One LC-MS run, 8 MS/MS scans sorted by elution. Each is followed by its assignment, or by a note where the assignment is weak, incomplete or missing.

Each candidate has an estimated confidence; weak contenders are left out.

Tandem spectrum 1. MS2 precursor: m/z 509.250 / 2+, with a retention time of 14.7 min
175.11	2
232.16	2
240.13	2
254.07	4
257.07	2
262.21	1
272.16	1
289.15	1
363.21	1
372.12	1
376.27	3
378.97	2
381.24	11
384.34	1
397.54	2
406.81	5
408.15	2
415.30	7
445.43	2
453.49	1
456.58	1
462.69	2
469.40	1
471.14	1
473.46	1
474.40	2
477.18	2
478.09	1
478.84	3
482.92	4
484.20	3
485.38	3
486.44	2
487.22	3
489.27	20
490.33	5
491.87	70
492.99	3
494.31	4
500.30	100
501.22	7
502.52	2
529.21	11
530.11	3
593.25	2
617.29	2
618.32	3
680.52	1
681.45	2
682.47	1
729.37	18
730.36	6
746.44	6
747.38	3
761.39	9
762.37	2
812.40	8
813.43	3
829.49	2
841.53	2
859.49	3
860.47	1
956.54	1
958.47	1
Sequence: QQPATETSR
Match confidence: 85%
Also possible: -
Explained peaks:
ion	m/z
prec-H2O(2+)	500.30
y4	491.87
y7(2+)	381.24
y7	761.39
y4 M+1	492.99
b4-NH3	408.15
y7 M+1	762.37

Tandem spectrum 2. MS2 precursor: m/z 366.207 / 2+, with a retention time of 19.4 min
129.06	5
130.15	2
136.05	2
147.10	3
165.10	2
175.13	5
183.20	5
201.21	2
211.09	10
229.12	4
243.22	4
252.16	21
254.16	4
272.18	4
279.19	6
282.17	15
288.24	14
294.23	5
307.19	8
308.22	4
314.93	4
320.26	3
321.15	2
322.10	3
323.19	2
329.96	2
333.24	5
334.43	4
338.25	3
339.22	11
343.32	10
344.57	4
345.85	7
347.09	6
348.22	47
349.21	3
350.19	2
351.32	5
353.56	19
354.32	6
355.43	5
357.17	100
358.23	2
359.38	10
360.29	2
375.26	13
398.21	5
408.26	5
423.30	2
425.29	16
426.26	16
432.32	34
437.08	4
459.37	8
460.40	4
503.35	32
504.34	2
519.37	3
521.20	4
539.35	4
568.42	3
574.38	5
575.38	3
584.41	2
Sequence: EVAGSLR
Match confidence: 90%
Also possible: -
Explained peaks:
ion	m/z
y4	432.32
y5	503.35
y5(2+)	252.16
b3-H2O	282.17
y2	288.24
y3	375.26
b4-H2O	339.22
b2-H2O	211.09
y1	175.13
b2	229.12
b6-H2O	539.35
a3	272.18
a2	201.21
y6-H2O	584.41
y5 M+1	504.34

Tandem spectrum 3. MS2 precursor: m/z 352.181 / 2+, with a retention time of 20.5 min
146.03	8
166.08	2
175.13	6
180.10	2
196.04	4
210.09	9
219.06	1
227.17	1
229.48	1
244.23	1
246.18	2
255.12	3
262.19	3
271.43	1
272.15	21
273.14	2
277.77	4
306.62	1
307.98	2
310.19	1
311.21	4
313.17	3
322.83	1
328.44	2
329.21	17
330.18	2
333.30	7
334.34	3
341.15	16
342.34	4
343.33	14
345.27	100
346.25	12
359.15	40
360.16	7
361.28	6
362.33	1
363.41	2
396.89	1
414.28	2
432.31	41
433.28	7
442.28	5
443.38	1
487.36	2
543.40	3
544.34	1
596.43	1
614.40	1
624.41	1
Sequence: M(+15.99)AAAAPR
Match confidence: 65%
Also possible: MTGAAPR [10%]
Explained peaks, assuming the first:
ion	m/z
b5	432.31
b3-H2O or y2	272.15
y3	343.33
b5 M+1	433.28
a4	333.30
b4	361.28
y1	175.13
a3	262.19
b4 M+1	362.33

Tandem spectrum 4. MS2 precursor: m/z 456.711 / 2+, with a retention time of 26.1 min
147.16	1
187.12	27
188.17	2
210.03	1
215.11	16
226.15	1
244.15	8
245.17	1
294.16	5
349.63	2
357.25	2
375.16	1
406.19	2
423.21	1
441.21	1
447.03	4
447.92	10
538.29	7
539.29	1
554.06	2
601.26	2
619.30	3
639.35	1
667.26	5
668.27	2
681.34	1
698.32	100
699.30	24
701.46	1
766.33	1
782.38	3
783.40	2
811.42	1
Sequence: unassigned

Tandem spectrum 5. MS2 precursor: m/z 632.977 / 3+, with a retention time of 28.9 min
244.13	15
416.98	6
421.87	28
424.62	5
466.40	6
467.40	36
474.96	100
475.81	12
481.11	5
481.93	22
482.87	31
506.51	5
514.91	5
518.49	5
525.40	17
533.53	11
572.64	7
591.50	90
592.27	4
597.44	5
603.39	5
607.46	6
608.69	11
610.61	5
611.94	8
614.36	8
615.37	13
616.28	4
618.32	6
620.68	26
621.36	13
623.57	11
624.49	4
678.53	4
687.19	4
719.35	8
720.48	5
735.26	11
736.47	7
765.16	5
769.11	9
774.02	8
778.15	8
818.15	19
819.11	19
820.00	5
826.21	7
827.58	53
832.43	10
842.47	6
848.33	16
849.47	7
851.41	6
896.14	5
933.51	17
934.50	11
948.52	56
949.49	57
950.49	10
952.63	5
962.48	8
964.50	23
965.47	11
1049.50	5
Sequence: no reliable match

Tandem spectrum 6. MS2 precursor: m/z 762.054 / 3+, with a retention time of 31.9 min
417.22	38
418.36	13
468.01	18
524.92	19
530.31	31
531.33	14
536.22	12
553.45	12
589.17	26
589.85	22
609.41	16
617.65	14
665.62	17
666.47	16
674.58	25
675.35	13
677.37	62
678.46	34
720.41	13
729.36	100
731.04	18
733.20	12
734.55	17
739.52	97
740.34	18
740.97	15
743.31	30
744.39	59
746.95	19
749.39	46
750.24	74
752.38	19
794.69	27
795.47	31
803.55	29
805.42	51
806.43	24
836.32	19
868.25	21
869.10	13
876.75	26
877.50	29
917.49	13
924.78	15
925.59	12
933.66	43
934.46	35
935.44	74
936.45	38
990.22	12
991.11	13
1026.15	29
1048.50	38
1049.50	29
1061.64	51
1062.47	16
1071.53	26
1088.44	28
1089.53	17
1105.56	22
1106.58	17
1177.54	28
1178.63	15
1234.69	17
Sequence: unidentified

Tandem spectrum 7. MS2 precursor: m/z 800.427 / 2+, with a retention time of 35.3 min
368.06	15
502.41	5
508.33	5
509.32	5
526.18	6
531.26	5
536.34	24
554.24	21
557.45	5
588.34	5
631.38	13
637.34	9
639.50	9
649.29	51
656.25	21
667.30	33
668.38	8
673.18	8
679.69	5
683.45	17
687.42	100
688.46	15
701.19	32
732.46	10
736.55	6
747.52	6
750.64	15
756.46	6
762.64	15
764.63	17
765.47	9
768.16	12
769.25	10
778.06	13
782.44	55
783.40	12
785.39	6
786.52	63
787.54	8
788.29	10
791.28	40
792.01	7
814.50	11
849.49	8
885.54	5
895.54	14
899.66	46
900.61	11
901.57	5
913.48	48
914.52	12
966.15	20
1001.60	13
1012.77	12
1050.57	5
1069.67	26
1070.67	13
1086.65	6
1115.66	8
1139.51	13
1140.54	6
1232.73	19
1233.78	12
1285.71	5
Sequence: M(+15.99)GYYGLLVPSTALAK
Match confidence: 90%
Also possible: -
Explained peaks:
ion	m/z
y7	687.42
y8	786.52
b8	913.48
y9	899.66
prec-H2O(2+)	791.28
b6	701.19
y11	1069.67
y12	1232.73
b3	368.06
y7 M+1	688.46
b8-H2O	895.54
y11 M+1	1070.67
y12 M+1	1233.78
b8 M+1	914.52
y10	1012.77
b7	814.50
y9 M+1	900.61
y8 M+1	787.54
a8	885.54
b4	531.26
b5	588.34

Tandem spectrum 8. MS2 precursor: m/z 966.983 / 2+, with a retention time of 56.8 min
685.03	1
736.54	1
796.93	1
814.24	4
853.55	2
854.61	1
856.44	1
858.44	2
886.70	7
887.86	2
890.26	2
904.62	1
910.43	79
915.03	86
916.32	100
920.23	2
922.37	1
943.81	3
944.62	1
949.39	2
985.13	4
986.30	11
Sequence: not identified

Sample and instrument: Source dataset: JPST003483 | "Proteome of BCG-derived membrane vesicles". The sample originates from Mycobacterium tuberculosis variant bovis BCG. Sample conditions: strain: BCG; material: membrane vesicles; extract: SDS-PAGE in-gel tryptic digest. Proteolysis: trypsin. Measurements were performed with LTQ Orbitrap Velos Pro as the instrument. The fragment scans are low resolution (about ±0.5 m/z).